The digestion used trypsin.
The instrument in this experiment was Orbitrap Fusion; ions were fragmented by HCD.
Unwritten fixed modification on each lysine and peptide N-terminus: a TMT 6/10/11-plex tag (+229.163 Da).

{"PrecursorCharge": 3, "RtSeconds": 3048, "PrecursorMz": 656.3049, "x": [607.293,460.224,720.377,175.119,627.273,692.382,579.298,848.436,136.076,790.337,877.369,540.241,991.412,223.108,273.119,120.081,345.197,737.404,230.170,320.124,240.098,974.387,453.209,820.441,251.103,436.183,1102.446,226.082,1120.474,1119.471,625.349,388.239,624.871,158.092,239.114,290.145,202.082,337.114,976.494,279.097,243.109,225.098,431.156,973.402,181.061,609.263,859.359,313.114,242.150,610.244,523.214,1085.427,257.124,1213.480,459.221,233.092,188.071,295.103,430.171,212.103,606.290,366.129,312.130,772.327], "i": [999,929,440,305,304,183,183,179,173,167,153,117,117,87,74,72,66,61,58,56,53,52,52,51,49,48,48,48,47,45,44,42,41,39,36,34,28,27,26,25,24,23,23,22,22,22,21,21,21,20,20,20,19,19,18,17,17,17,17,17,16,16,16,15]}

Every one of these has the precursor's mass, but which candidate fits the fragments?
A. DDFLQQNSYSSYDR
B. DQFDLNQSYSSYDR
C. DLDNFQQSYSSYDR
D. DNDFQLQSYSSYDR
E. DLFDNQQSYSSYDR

Pick A, DDFLQQNSYSSYDR.

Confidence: 0.99
Identified fragments: imm F (120.081), imm Y (136.076), y1-17 (158.092), y1 (175.119), int(NS) (202.082), int(SY-28) (223.108), intact tag (230.170), int(SY-18) (233.092), int(LQ) (242.150), int(QN) (243.109), int(SY) (251.103), int(QQ) (257.124), y2-17 (273.119), int(YD) (279.097), y2 (290.145), b1 (345.197), int(SYD) (366.129), y3-17 (436.183), y3 (453.209), b2 (460.224), y4-17 (523.214), y4 (540.241), a3 (579.298), b3 (607.293), y5-18 (609.263), y5-17 (610.244), y5 (627.273), a4 (692.382), b4 (720.377), y6-18 (772.327), y6 (790.337), a5 (820.441), b5 (848.436), y7-18 (859.359), y7 (877.369), y8-18 (973.402), y8-17 (974.387), b6 (976.494), y8 (991.412), y9-17 (1102.446), y9 (1119.471), y9 13C (1120.474)